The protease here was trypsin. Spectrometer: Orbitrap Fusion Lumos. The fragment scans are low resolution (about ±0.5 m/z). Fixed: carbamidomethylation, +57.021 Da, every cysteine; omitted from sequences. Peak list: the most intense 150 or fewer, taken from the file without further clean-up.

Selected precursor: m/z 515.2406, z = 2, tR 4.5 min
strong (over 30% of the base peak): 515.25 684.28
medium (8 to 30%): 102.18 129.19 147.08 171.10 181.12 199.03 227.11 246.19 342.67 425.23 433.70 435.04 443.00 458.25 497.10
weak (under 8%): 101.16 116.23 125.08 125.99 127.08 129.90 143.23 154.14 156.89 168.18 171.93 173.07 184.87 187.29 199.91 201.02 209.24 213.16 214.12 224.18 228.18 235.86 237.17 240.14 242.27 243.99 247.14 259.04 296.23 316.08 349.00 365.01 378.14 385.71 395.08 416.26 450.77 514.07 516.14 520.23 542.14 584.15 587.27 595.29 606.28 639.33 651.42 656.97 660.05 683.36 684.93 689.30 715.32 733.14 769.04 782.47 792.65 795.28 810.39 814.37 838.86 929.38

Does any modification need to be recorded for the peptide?
None.

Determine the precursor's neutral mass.
The m/z less the proton mass (1.00728), all multiplied by 2, is 1028.467 Da.

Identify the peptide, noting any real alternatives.
ESEPEPDVK 99%

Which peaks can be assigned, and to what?
147.08: y1; 199.03: b2-H2O; 246.19: y2; 342.67: y6++; 425.23: b4-H2O; 443.00: b4; 450.77: y8++; 458.25: y4; 587.27: y5; 684.28: y6; 795.28: y7-H2O